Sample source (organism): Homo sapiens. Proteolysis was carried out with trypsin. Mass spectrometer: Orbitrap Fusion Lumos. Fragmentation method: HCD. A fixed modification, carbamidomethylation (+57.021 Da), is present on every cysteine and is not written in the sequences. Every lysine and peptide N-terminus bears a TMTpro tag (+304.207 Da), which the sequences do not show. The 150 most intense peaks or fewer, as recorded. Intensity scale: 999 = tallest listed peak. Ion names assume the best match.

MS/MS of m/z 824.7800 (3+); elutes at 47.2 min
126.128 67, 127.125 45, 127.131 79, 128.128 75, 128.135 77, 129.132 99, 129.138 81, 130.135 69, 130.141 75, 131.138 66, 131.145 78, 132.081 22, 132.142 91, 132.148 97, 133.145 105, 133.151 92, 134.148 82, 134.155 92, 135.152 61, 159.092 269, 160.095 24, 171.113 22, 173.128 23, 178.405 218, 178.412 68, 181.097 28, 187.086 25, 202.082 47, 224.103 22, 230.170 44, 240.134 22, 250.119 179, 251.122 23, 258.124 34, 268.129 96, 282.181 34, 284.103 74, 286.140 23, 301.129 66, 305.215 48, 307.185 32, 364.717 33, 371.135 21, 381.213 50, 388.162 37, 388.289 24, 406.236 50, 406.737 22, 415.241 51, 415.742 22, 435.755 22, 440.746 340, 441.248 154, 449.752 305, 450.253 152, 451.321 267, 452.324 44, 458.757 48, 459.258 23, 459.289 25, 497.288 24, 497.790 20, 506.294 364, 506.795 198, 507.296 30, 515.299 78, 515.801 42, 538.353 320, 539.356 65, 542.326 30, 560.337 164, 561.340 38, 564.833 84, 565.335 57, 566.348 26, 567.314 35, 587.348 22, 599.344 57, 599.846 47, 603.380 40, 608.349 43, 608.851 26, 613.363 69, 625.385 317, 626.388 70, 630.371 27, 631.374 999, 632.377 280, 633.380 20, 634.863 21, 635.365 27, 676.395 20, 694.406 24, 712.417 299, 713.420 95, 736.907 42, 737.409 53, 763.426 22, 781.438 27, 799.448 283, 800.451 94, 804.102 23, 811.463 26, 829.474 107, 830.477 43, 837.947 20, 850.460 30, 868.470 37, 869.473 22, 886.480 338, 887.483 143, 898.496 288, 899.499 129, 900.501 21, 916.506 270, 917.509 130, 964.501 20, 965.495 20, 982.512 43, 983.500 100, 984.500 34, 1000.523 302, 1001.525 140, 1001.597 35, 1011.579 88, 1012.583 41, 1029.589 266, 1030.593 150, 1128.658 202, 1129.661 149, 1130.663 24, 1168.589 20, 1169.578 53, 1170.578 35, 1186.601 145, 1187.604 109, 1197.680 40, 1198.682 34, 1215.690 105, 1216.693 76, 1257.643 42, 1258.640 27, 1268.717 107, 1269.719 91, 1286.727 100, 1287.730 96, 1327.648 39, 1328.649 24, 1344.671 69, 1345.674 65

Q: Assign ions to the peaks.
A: [(451.321, "y1"), (538.353, "y2"), (625.385, "y3"), (712.417, "y4"), (799.448, "y5"), (886.480, "y6"), (1000.523, "y7"), (1186.601, "y8"), (1257.643, "y9"), (1344.671, "y10"), (459.289, "b2"), (560.337, "b3"), (631.374, "b4"), (829.474, "b6"), (916.506, "b7"), (1029.589, "b8"), (1128.658, "b9"), (1215.690, "b10"), (1286.727, "b11"), (694.406, "y4-H2O"), (781.438, "y5-H2O"), (868.470, "y6-H2O"), (982.512, "y7-H2O"), (983.500, "y7-NH3"), (1168.589, "y8-H2O"), (1169.578, "y8-NH3"), (1327.648, "y10-NH3"), (542.326, "b3-H2O"), (613.363, "b4-H2O"), (811.463, "b6-H2O"), (898.496, "b7-H2O"), (1011.579, "b8-H2O"), (1197.680, "b10-H2O"), (1268.717, "b11-H2O"), (603.380, "a4"), (1001.597, "a8"), (202.082, "internal-NS"), (258.124, "internal-AW"), (268.129, "internal-PTS-H2O"), (286.140, "internal-PTS"), (301.129, "internal-WN"), (388.162, "internal-WNS"), (159.092, "immonium W"), (305.215, "tag ion"), (126.128, "tag reporter"), (127.125, "tag reporter"), (127.131, "tag reporter"), (128.128, "tag reporter"), (128.135, "tag reporter"), (129.132, "tag reporter"), (129.138, "tag reporter"), (130.135, "tag reporter"), (130.141, "tag reporter"), (131.138, "tag reporter"), (131.145, "tag reporter"), (132.142, "tag reporter"), (132.148, "tag reporter"), (133.145, "tag reporter"), (133.151, "tag reporter"), (134.148, "tag reporter"), (134.155, "tag reporter"), (135.152, "tag reporter"), (160.095, "immonium W 13C"), (452.324, "y1 13C"), (539.356, "y2 13C"), (561.340, "b3 13C"), (626.388, "y3 13C"), (632.377, "b4 13C"), (633.380, "b4 13C2"), (713.420, "y4 13C"), (800.451, "y5 13C"), (830.477, "b6 13C"), (869.473, "y6-H2O 13C"), (887.483, "y6 13C"), (899.499, "b7-H2O 13C"), (900.501, "b7-H2O 13C2"), (917.509, "b7 13C"), (984.500, "y7-NH3 13C"), (1001.525, "y7 13C"), (1012.583, "b8-H2O 13C"), (1030.593, "b8 13C"), (1129.661, "b9 13C"), (1130.663, "b9 13C2"), (1170.578, "y8-NH3 13C"), (1187.604, "y8 13C"), (1198.682, "b10-H2O 13C"), (1216.693, "b10 13C"), (1258.640, "y9 13C"), (1269.719, "b11-H2O 13C"), (1287.730, "b11 13C"), (1328.649, "y10-NH3 13C"), (1345.674, "y10 13C")]

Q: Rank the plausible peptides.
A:
1. PGTAPTSLVSAWNSSSSSK | 99%

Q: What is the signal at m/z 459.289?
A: Peak m/z 459.289 -> b2: the first 2 residues (PG), charge 1+.

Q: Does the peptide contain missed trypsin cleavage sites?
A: No site was missed.